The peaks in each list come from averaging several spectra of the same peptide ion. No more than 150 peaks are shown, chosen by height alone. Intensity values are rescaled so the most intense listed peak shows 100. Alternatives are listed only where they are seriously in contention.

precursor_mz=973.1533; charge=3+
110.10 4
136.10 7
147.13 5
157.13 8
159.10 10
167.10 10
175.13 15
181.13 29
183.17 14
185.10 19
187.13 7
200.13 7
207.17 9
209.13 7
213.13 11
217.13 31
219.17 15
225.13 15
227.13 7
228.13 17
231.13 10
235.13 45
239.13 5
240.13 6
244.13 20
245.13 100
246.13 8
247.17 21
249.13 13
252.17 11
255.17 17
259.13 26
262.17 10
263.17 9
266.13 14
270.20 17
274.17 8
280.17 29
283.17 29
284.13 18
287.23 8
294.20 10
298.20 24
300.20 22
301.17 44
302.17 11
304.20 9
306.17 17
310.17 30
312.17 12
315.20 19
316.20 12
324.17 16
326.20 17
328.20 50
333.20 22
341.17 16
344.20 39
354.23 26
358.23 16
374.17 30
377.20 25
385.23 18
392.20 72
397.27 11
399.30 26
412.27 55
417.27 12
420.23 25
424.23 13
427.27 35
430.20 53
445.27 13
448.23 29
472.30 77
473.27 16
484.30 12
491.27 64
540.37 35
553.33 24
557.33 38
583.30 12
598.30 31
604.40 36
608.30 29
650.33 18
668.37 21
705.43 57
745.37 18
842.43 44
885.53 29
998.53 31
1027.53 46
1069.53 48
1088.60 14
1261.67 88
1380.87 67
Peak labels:
110.10	H immonium
147.13	y1+
159.10	W immonium
167.10	y2++
217.13	a2+
227.13	b2-H2O+
245.13	b2+
315.20	y2-H2O+
333.20	y2+
374.17	b3-H2O+
392.20	b3+
420.23	y3+
491.27	b4+
557.33	y4+
604.40	b5+
668.37	y5-H2O+
885.53	y7+
998.53	b9-NH3+
1027.53	y9+
1261.67	y11+
Best match: M[+15.9949]PFVIPSINWGGEVIPHAAAQEHSWK (confidence 90%)
Monoisotopic mass: 2916.4381 Da
Share of listed intensity explained: 29%
Cleavages seen: 11 of 25
Source protein: Bile acid-CoA:amino acid N-acyltransferase (Baat, Q63276)
Species: Rattus norvegicus
Residues the ladder does not order: M1-P2, P6-I15, P16-H17, A20-E22

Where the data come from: Sample: Rattus norvegicus. Fragmentation mode: CID. Fragment masses are of low resolution, good to about 0.5 m/z.